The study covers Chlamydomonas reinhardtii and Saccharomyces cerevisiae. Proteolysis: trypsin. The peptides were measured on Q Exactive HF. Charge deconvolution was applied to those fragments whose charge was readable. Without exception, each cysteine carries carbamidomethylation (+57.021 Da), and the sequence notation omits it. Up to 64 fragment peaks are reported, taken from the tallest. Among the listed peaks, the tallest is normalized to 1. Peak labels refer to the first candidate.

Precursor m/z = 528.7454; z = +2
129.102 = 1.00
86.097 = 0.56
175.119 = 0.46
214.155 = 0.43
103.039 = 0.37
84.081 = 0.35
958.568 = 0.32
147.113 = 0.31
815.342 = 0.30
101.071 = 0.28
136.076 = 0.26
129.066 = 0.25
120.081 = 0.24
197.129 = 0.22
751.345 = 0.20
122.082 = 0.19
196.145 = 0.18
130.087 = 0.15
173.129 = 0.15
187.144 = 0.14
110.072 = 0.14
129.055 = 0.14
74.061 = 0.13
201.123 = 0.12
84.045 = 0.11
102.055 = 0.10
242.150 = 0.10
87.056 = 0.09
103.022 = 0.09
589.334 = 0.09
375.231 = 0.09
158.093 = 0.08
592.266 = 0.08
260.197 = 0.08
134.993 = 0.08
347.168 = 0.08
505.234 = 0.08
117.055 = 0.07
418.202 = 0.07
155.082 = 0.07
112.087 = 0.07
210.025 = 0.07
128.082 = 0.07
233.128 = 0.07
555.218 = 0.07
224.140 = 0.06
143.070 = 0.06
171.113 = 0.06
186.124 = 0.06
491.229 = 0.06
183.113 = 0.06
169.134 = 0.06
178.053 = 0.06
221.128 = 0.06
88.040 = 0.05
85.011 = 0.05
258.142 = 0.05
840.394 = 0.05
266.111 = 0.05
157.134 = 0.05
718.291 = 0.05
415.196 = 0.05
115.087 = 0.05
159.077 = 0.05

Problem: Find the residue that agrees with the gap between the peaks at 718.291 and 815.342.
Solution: The match is proline (P): gap 97.051, residue mass 97.053.

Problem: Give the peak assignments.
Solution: {"74.061": "T immonium", "84.045": "Q-NH3 immonium", "84.081": "K-NH3 immonium", "86.097": "L/I immonium", "101.071": "a1", "129.102": "y1-H2O", "130.087": "y1-NH3", "136.076": "Y immonium", "147.113": "y1", "214.155": "a2", "224.140": "b2-H2O", "242.150": "b2", "491.229": "y4-CH4SO", "718.291": "y5", "751.345": "y6-CH4SO", "815.342": "y6"}

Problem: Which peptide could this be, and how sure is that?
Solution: QIPYTM[Oxidation]CK [98%]

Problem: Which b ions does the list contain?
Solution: b2.